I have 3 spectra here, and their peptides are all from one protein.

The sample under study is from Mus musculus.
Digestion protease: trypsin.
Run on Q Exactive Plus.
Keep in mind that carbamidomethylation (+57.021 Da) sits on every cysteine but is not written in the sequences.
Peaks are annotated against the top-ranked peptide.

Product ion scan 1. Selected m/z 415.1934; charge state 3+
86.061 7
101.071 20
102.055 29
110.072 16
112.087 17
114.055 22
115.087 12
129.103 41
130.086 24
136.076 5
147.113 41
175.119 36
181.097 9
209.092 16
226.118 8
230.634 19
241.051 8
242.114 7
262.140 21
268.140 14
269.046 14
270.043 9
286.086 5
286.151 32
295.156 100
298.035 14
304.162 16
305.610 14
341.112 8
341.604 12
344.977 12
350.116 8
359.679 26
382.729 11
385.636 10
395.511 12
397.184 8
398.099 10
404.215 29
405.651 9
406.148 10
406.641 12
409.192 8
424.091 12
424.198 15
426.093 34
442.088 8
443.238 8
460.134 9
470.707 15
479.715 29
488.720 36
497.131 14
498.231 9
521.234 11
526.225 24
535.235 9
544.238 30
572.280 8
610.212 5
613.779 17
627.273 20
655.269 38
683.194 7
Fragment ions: y1 (175.119); y2 (304.162); y3^2 (230.634); y4^2 (295.156); y5^2 (359.679); y6^2 (424.198); y7^2 (488.720); b2 (268.140); b3 (397.184); b4 (526.225); b5 (655.269); b7^2 (470.707); b8^2 (535.235); y2-18 (286.151); y3-17 (443.238); y4-17 (572.280); y7-18^2 (479.715); a4 (498.231); a5 (627.273); precursor-18^3 (409.192); int REEE (544.238); immonium Q (101.071); immonium E (102.055); immonium R-17 (112.087)
What it could be:
- (pyro)-QREEEERER, 0.99

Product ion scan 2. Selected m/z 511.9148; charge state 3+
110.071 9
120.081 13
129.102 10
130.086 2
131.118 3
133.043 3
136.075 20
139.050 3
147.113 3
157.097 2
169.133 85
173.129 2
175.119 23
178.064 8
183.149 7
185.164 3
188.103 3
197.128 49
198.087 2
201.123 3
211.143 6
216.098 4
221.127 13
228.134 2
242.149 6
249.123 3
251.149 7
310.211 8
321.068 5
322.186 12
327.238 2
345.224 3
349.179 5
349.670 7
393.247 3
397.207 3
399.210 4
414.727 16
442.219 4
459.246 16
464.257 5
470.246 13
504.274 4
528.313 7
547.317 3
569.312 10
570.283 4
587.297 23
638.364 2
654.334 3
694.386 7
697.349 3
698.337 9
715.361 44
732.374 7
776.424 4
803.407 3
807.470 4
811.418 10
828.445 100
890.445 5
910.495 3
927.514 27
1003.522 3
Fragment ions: y1 (175.119); y3 (399.210); y4 (470.246); y5 (569.312); y6 (732.374); y7 (803.407); y8 (890.445); y9 (1003.522); b2 (321.068); y6-17 (715.361); a1 (133.043); immonium H (110.071); immonium Y (136.075)
What it could be:
- CCPLLSAYVASHR, 0.99

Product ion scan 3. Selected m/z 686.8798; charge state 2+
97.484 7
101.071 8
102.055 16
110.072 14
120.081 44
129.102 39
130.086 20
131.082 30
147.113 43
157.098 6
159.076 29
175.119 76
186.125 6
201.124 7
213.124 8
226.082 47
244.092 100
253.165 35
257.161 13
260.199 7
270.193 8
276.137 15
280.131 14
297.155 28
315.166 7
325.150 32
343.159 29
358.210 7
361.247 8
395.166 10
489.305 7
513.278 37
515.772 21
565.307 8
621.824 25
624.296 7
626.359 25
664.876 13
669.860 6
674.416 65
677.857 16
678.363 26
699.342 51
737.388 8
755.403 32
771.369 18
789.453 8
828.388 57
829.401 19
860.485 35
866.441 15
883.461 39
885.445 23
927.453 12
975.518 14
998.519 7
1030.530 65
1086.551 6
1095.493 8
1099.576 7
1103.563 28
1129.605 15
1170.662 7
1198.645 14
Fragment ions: y1 (175.119); y6 (674.416); y7 (789.453); y8 (860.485); y9 (975.518); y10 (1103.563); b2 (270.193); b4 (513.278); b6 (699.342); b8 (885.445); b9 (998.519); b10 (1099.576); b11 (1198.645); y2-17 (257.161); y3-17 (358.210); y10-17 (1086.551); y11-17^2 (621.824); b2-17 (253.165); precursor-17^2 (678.363); immonium Q (101.071)
What it could be:
- IRQDADSVITVR, 0.99

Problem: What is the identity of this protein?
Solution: Golgi resident protein GCP60 (Acbd3, Q8BMP6).

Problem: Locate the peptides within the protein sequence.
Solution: CCPLLSAYVASHR (165-177), QREEEERER (195-203), IRQDADSVITVR (384-395).

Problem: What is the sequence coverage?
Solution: Together they cover 34 out of 525 residues (6%).